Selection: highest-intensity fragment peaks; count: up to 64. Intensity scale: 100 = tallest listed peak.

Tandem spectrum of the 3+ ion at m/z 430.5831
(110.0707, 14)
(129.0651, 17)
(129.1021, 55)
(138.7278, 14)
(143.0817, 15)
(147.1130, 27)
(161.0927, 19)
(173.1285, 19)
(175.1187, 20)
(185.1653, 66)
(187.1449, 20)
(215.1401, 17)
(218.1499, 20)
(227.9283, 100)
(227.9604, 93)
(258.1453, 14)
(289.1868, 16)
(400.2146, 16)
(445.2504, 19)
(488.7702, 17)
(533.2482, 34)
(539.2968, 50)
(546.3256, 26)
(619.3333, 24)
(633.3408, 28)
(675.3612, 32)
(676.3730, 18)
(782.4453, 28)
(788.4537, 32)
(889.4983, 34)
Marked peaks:
y1-H2O: 129.1021
y1: 147.1130
a2: 185.1653
y2: 218.1499
y3: 289.1868
y4-H2O: 400.2146
y8(2+): 445.2504
y9(2+): 488.7702
y10(2+): 539.2968
y5: 546.3256
y6: 675.3612
y7: 788.4537
y8: 889.4983
Best match: IVTSTLEKEAAK 0.99
Modified residues: none; Precursor mass error: +2.8 ppm; Bonds covered: 9 of 11; Neutral mass: 1288.727 Da; Residues the ladder does not order: I1-V2, K8-E9

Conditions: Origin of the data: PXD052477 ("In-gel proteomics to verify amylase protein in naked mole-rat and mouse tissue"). The study's record names Mus musculus and Heterocephalus glaber. Sample details: extract: in-gel tryptic digest. The digestion used trypsin. Mass spectrometer Orbitrap Exploris 480, fragmentation HCD.